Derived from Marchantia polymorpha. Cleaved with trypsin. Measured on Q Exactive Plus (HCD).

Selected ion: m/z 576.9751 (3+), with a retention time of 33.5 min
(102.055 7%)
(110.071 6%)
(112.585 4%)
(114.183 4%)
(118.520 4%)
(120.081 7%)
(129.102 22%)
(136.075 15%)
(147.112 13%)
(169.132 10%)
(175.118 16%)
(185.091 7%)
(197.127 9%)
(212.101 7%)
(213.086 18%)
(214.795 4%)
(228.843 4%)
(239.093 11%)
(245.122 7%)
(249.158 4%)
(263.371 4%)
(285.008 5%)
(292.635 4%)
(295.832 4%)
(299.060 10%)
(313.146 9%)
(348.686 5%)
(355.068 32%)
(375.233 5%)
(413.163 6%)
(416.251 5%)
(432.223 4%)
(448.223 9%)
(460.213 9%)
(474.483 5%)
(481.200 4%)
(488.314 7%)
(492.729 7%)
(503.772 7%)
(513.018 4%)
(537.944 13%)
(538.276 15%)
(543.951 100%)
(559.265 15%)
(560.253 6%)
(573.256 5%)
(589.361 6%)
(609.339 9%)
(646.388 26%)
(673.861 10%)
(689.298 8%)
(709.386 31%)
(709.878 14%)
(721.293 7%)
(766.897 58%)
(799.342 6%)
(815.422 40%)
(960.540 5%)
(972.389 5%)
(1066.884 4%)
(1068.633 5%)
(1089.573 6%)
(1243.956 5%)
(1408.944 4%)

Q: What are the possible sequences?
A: VPDAEKEEGKGTLTVR 0.99

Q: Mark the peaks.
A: immonium E 102.055, a2+ 169.132, y1+ 175.118, b2+ 197.127, y3+ 375.233, int(PDAE) 413.163, y8++ 416.251, y4+ 488.314, y15+++ 543.951, y5+ 589.361, y11++ 609.339, y6+ 646.388, y12++ 673.861, y13++ 709.386, y14++ 766.897, y15++ 815.422, y9+ 960.540, y10+ 1089.573